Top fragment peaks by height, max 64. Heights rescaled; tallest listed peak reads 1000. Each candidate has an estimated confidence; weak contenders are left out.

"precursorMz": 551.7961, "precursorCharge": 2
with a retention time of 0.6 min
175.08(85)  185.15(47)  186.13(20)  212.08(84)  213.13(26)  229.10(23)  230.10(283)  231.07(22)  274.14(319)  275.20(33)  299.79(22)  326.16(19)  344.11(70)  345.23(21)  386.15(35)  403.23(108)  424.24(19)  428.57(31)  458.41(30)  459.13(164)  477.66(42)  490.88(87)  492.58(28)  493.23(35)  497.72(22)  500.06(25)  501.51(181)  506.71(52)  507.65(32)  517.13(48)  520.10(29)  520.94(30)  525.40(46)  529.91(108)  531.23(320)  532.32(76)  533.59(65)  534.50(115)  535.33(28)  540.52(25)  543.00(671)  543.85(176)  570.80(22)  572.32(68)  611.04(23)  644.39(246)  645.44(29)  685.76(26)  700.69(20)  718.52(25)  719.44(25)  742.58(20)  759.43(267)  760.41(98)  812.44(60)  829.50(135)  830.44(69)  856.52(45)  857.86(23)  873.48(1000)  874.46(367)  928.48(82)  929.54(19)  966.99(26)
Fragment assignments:
ion	m/z
y1 +R	175.08
y2 +V	274.14
y3 +E	403.23
y4 +Q	531.23
y5 +I	644.39
y6 +D	759.43
y7 +N	873.48
y8++ +K	501.51
b2 +TK	230.10
b3 +N	344.11
b4 +D	459.13
b5 +I	572.32
b7 +QE	829.50
b8 +V	928.48
y3-NH3	386.15
b2-H2O	212.08
b3-H2O	326.16
b7-NH3	812.44
prec-H2O++	543.00
y4 isotope	532.32
y5 isotope	645.44
y6 isotope	760.41
b7 isotope	830.44
y7 isotope	874.46
b8 isotope	929.54
First choice: TKNDIQEVR
Posterior probability: 0.99
Molecular formula: C45H79N15O17; Precursor error: -0.2 ppm; Intensity explained: 76%; Bond coverage: 8 of 8; From protein: pyruvate dehydrogenase (acetyl-transferring) (Tb10.389.0890, Q388X3); Protein positions: 294-302; Species: Trypanosoma brucei; Observed mass: 1101.578 Da; Order not shown by the fragments: none

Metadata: Origin (species): Trypanosoma brucei brucei TREU927. Reduction (TCEP), alkylation (iodoacetamide), Lys-C and trypsin digestion, Sep-Pak tC18 cleanup; LC-MS/MS on LTQ Orbitrap Elite, 120,000 resolution MS1, ion trap fragmentation. Conditions of this sample: strain: TREU927; material: affinity-purified mitoribosomal small subunit assembly intermediate. Enzymatic digestion was performed using trypsin. The spectra were recorded on LTQ Orbitrap Elite. Fragments were measured at unit resolution, so match them within 0.5 m/z.